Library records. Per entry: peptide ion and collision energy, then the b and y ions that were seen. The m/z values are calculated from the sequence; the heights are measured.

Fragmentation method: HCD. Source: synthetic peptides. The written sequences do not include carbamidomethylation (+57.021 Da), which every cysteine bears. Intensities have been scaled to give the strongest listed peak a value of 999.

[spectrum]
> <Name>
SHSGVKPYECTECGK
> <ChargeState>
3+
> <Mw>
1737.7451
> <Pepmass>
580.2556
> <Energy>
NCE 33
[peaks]
1) Masse 147.11 Int. 60 = y1
2) Masse 204.13 Int. 111 = y2
3) Masse 225.10 Int. 999 = b2
4) Masse 312.13 Int. 107 = b3
5) Masse 347.19 Int. 28 = b7^2
6) Masse 364.16 Int. 185 = y3
7) Masse 369.15 Int. 45 = b4
8) Masse 377.65 Int. 9 = y6^2
9) Masse 428.72 Int. 27 = b8^2
10) Masse 468.22 Int. 116 = b5
11) Masse 493.21 Int. 54 = y4
12) Masse 572.23 Int. 172 = y9^2
13) Masse 594.26 Int. 110 = y5
14) Masse 596.32 Int. 36 = b6
15) Masse 623.78 Int. 17 = b11^2
16) Masse 636.27 Int. 163 = y10^2
17) Masse 685.81 Int. 10 = y11^2
18) Masse 688.30 Int. 15 = b12^2
19) Masse 714.32 Int. 110 = y12^2
20) Masse 754.29 Int. 194 = y6
21) Masse 757.83 Int. 552 = y13^2
22) Masse 768.32 Int. 7 = b13^2
23) Masse 826.36 Int. 4 = y14^2
24) Masse 856.43 Int. 7 = b8
25) Masse 883.33 Int. 160 = y7
26) Masse 985.47 Int. 14 = b9
27) Masse 1046.39 Int. 106 = y8
28) Masse 1143.44 Int. 514 = y9
29) Masse 1246.55 Int. 4 = b11
30) Masse 1271.54 Int. 26 = y10
31) Masse 1375.59 Int. 6 = b12

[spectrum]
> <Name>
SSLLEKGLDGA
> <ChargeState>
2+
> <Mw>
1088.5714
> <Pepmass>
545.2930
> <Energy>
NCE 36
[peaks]
1) Masse 147.08 Int. 999 = y2
2) Masse 175.07 Int. 439 = b2
3) Masse 262.10 Int. 178 = y3
4) Masse 288.16 Int. 251 = b3
5) Masse 401.24 Int. 73 = b4
6) Masse 432.21 Int. 69 = y5
7) Masse 530.28 Int. 34 = b5
8) Masse 560.30 Int. 636 = y6
9) Masse 689.35 Int. 774 = y7
10) Masse 715.40 Int. 118 = b7
11) Masse 802.43 Int. 804 = y8
12) Masse 828.48 Int. 64 = b8
13) Masse 915.51 Int. 181 = y9
14) Masse 943.51 Int. 51 = b9

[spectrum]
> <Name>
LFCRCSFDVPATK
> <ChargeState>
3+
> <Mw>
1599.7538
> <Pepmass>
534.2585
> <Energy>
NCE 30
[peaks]
1) Masse 147.11 Int. 134 = y1
2) Masse 208.63 Int. 28 = y4^2
3) Masse 248.16 Int. 187 = y2
4) Masse 261.16 Int. 104 = b2
5) Masse 319.20 Int. 46 = y3
6) Masse 416.25 Int. 704 = y4
7) Masse 515.32 Int. 254 = y5
8) Masse 543.73 Int. 86 = b8^2
9) Masse 577.29 Int. 16 = b4
10) Masse 590.79 Int. 70 = y10^2
11) Masse 630.35 Int. 191 = y6
12) Masse 670.81 Int. 999 = y11^2
13) Masse 737.32 Int. 13 = b5
14) Masse 744.34 Int. 807 = y12^2
15) Masse 777.41 Int. 62 = y7
16) Masse 824.35 Int. 66 = b6
17) Masse 864.45 Int. 32 = y8
18) Masse 1086.45 Int. 100 = b8
19) Masse 1185.52 Int. 14 = b9